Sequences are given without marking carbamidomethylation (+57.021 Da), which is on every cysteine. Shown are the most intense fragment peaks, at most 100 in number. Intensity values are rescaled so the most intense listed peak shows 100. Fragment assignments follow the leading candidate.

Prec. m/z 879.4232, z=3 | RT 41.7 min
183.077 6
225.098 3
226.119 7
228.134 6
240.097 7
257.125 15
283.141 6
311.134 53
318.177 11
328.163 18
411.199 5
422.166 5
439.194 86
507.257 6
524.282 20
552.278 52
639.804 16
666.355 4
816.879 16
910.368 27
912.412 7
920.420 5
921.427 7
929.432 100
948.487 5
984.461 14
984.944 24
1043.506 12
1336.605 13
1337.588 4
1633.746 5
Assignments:
y3: 318.177
y8: 910.368
y13: 1336.605
y17²⁺: 816.879
y19²⁺: 929.432
b2: 183.077
b3: 311.134
b4: 439.194
b5: 552.278
y19-H2O²⁺: 920.420
y20-H2O²⁺: 984.461
y20-NH3²⁺: 984.944
b4-NH3: 422.166
a3: 283.141
a4: 411.199
a5: 524.282
int. QP: 226.119
int. VQ: 228.134
int. QQ: 257.125
int. AQQ: 328.163
Assignment: [Gln->pyro-Glu]-QAQQIVQPQGPAAGGPSKPGCYDNGK
Match probability: 90%
PTMs: cyclisation to pyroglutamate on the N-terminus
Formula: C112H174N34O38S
Precursor error: +1.1 ppm
Measured neutral mass: 2635.248 Da
Order not fixed by the main ion series: Q1-A2, V6-Q7, P8-Q9, G10-A13, G14-K18, P19-D23, N24-K26

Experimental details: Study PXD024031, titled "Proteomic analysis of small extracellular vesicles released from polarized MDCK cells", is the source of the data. Sampled organism(s): Canis lupus familiaris. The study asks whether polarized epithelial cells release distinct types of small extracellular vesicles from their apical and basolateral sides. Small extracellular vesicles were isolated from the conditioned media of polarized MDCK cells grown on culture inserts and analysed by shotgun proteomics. Conditions of this sample: strain: MDCK; material: small extracellular vesicles (100,000 g pellet) from conditioned medium; medium: culture medium without fetal bovine serum. Proteins were digested with trypsin. Note that the instrument was Q Exactive.